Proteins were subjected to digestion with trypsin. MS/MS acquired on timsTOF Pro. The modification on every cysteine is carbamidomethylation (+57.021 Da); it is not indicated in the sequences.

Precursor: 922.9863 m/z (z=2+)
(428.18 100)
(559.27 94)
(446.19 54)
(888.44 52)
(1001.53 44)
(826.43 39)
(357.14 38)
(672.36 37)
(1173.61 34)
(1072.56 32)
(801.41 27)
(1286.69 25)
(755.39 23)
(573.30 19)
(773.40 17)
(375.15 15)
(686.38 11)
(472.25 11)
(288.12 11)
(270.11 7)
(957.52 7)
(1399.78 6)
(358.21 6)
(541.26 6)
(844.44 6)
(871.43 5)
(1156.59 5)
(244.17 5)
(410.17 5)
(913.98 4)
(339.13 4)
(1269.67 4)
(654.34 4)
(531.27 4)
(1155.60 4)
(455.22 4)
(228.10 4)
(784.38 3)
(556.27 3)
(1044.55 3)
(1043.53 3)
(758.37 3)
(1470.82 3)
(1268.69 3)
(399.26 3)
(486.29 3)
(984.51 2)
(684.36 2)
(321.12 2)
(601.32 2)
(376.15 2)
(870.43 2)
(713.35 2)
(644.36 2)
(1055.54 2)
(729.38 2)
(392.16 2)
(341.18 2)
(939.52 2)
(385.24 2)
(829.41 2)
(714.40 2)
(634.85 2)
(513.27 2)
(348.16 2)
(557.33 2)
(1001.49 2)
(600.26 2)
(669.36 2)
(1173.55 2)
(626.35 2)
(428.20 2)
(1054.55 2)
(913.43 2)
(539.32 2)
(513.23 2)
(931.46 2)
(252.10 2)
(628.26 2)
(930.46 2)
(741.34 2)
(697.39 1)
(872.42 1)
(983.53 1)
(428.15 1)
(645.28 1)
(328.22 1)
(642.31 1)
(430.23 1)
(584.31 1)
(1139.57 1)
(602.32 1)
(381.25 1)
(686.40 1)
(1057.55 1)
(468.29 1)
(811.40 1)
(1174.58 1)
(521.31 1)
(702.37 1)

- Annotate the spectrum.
  244.17 y2 +PK
358.21 y3 +N
472.25 y4 +N
573.30 y5 +T
686.38 y6 +L
801.41 y7 +D
888.44 y8 +S
1001.53 y9 +L
1072.56 y10 +A
1173.61 y11 +T
1286.69 y12 +L
1399.78 y13 +I
1470.82 y14 +A
288.12 b3 +[Acetyl]-SSA
375.15 b4 +S
446.19 b5 +A
559.27 b6 +I
672.36 b7 +L
773.40 b8 +T
844.44 b9 +A
957.52 b10 +L
1044.55 b11 +S
341.18 y3-NH3
455.22 y4-NH3
556.27 y5-NH3
669.36 y6-NH3
784.38 y7-NH3
870.43 y8-H2O
984.51 y9-NH3
1054.55 y10-H2O
1055.54 y10-NH3
1155.60 y11-H2O
1156.59 y11-NH3
1268.69 y12-H2O
1269.67 y12-NH3
634.85 y12-H2O++
270.11 b3-H2O
357.14 b4-H2O
428.18 b5-H2O
541.26 b6-H2O
654.34 b7-H2O
755.39 b8-H2O
826.43 b9-H2O
939.52 b10-H2O
531.27 a6
644.36 a7
913.98 precursor-H2O++
328.22 internal ILT
385.24 internal SAIL
399.26 internal AILT

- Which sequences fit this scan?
  [Acetyl]-SSASAILTALSDLTNNPK, confident, 99%

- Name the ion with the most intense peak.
  m/z 428.18 corresponds to b5-H2O, i.e. the first 5 residues (SSASA), charge 1+ after loss of water.

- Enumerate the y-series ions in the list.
  y2, y3, y4, y5, y6, y7, y8, y9, y10, y11, y12, y13 and y14.

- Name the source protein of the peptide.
  Uncharacterized protein (BJG266_LOCUS33767, A0A814YG73, Adineta steineri), residues 2 to 19.

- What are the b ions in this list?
  b3, b4, b5, b6, b7, b8, b9, b10 and b11.